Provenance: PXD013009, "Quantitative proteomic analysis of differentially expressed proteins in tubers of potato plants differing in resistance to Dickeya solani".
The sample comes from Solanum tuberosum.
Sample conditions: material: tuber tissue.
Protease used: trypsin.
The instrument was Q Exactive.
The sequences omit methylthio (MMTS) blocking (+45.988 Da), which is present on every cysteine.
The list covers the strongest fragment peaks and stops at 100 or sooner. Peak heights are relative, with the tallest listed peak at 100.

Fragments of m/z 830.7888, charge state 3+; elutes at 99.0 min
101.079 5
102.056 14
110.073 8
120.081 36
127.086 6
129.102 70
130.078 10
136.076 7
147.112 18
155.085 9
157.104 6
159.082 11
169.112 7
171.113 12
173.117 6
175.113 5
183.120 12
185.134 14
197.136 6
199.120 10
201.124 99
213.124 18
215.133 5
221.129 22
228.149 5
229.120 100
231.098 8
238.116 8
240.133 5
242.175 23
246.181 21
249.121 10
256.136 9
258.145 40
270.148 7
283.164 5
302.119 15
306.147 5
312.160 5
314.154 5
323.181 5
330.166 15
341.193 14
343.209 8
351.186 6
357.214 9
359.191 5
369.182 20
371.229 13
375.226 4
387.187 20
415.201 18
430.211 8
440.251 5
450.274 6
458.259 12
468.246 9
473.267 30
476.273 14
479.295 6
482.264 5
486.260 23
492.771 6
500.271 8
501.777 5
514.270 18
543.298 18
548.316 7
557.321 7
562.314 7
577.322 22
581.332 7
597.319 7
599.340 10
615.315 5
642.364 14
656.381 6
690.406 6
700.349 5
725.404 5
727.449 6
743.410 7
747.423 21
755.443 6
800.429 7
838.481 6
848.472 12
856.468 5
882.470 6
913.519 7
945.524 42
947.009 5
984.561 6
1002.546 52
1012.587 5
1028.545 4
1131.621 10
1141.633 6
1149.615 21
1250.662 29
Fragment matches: 147.112 [y1], 246.181 [y2], 375.226 [y3], 476.273 [y4], 577.322 [y5], 690.406 [y6], 747.423 [y7], 848.472 [y8], 945.524 [y9], 473.267 [y9^2], 1002.546 [y10], 501.777 [y10^2], 1149.615 [y11], 1250.662 [y12], 882.470 [y17^2], 1131.621 [y22^2], 229.120 [b2], 330.166 [b3], 387.187 [b4], 486.260 [b5], 599.340 [b6], 1028.545 [b10], 1141.633 [b11], 129.102 [y1-H2O], 357.214 [y3-H2O], 458.259 [y4-H2O], 492.771 [y10-H2O^2], 312.160 [b3-H2O], 468.246 [b5-H2O], 581.332 [b6-H2O], 562.314 [b11-H2O^2], 201.124 [a2], 359.191 [a4], 171.113 [int GL], 231.098 [int ET], 240.133 [int TGV-H2O], 258.145 [int TGV], 302.119 [int PGM[Oxidation]], 306.147 [int TFG], 371.229 [int TGVI], 415.201 [int PGM[Oxidation]L], 430.211 [int KPGM[Oxidation]], 514.270 [int PGM[Oxidation]LV], 615.315 [int PGM[Oxidation]LVT], 102.056 [imm E], 120.081 [imm F]
Candidate: VETGVIKPGM[Oxidation]LVTFGPTGLTTEVK
Match confidence: near certain, 98%
Alternatives: none in contention
Mods: oxidation on M10
Formula: C112H188N26O35S
Precursor mass error: -0.2 ppm
Intensity explained: 67%
Bond coverage: 20 of 23
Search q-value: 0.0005
Source protein: Elongation factor 1-alpha (KY290_008497, A0ABQ7W8K2)
Residues: 255-278
Species: Solanum tuberosum